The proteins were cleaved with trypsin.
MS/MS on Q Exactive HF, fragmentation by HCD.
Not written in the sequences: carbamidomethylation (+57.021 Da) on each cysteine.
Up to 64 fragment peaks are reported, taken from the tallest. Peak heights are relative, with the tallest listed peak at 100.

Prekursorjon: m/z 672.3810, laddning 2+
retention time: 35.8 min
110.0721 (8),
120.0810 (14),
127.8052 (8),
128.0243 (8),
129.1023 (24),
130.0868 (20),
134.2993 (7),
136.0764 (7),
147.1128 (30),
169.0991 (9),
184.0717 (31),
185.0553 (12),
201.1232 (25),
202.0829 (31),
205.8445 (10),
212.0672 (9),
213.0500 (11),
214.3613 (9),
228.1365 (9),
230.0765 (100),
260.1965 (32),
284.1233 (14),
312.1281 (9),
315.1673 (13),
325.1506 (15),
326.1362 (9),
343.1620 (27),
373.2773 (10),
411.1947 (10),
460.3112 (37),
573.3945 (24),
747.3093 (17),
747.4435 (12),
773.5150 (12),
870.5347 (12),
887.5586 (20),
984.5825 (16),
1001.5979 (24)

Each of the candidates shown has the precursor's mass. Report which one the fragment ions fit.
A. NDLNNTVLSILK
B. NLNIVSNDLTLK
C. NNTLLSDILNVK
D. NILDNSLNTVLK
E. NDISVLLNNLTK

The peptide is NDLNNTVLSILK (A). b and y ions matched to peaks: 10 for A, 3 for B, 1 for C, 4 for D and 4 for E.

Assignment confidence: 99%
Annotated peaks:
  129.10 y1-H2O
  130.09 y1-NH3
  147.11 y1
  201.12 TV internal
  202.08 a2
  212.07 b2-H2O
  213.05 b2-NH3
  230.08 b2
  260.20 y2
  315.17 a3
  325.15 b3-H2O
  326.14 b3-NH3
  343.16 b3
  373.28 y3
  460.31 y4
  573.39 y5
  773.52 y7
  870.53 y8-NH3
  887.56 y8
  984.58 y9-NH3
  1001.60 y9